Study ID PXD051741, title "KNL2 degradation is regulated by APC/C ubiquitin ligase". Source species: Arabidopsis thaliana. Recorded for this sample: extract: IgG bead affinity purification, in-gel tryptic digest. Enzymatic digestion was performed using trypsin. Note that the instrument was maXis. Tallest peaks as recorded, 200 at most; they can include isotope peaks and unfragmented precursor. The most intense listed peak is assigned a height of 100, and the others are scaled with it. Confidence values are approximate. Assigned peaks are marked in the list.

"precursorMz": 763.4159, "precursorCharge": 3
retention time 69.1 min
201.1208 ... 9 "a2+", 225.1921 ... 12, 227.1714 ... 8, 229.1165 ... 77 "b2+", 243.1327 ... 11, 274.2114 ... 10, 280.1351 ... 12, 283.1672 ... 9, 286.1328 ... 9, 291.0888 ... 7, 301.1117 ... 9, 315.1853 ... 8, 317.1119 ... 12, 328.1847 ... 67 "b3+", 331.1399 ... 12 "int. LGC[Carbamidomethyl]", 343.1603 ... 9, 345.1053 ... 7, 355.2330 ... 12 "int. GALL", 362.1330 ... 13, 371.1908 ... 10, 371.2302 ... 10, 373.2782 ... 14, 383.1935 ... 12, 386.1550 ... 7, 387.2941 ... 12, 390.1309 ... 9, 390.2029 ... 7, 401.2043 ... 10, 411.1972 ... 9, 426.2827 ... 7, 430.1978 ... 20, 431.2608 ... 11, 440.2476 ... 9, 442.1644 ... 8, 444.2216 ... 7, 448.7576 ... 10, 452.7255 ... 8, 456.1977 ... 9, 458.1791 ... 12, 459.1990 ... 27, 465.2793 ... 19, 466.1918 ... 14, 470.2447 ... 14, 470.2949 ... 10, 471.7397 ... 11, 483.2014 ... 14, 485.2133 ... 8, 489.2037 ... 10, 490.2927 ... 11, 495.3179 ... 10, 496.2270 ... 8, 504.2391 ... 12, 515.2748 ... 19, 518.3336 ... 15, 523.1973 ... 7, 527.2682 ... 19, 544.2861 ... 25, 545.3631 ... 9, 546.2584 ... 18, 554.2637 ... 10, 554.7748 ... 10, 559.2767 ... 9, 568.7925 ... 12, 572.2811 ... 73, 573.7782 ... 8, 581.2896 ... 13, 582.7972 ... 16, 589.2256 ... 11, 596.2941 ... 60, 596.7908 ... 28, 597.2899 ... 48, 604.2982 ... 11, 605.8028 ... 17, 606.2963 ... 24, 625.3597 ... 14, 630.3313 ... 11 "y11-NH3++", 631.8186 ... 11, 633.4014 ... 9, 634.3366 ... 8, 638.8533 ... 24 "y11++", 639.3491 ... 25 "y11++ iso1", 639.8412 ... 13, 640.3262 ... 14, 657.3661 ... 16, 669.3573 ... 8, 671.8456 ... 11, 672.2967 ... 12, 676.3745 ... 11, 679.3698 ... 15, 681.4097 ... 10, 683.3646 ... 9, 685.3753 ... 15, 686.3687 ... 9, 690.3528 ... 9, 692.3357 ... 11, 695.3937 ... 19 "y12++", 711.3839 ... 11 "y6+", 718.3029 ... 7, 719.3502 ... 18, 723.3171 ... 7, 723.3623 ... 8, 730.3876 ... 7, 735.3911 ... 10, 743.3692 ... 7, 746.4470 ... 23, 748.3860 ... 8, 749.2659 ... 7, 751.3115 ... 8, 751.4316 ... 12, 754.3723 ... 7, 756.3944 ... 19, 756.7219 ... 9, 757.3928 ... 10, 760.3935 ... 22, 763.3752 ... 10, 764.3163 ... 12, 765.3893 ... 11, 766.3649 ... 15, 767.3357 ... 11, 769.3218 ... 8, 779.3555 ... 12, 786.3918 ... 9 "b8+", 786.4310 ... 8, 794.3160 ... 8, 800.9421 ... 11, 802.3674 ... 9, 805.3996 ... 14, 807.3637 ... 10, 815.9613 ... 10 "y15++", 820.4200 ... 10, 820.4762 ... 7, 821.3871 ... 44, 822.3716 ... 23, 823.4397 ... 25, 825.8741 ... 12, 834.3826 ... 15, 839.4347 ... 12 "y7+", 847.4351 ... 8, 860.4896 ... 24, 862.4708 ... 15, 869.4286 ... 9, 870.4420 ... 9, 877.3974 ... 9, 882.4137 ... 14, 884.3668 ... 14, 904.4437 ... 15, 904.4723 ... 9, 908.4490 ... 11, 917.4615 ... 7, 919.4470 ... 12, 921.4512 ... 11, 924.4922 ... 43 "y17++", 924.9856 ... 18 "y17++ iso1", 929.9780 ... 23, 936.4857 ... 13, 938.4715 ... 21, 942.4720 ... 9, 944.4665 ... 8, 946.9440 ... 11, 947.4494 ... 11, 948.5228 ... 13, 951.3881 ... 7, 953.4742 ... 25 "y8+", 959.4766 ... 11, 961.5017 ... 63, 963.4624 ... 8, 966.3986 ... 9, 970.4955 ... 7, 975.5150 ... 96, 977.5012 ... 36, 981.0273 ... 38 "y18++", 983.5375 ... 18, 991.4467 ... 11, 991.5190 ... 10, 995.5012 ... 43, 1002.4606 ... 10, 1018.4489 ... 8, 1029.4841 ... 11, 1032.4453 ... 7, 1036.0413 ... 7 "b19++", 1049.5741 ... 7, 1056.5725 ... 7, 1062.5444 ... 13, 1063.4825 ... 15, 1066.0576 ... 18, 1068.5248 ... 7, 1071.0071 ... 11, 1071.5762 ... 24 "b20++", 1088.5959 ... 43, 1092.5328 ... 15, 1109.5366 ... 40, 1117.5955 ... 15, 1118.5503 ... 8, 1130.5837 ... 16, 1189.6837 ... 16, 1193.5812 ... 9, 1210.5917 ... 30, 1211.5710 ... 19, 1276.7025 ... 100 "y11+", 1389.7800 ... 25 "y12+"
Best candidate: DLVLGC[Carbamidomethyl]GALLPLLNQLNEHAK, probability 90%
Elemental formula: C101H170N28O30S | Calculated mass: 2287.2358 Da | Mass error: -4.4 ppm | Cleavages seen: 12 of 20 | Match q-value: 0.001 | Protein match: Importin subunit alpha-1 (IMPA1, Q96321) | Measured neutral mass: 2287.226 Da | Order not shown by the fragments: D1-L2, G5-C6, G7-A8, P11-L13, L16-H19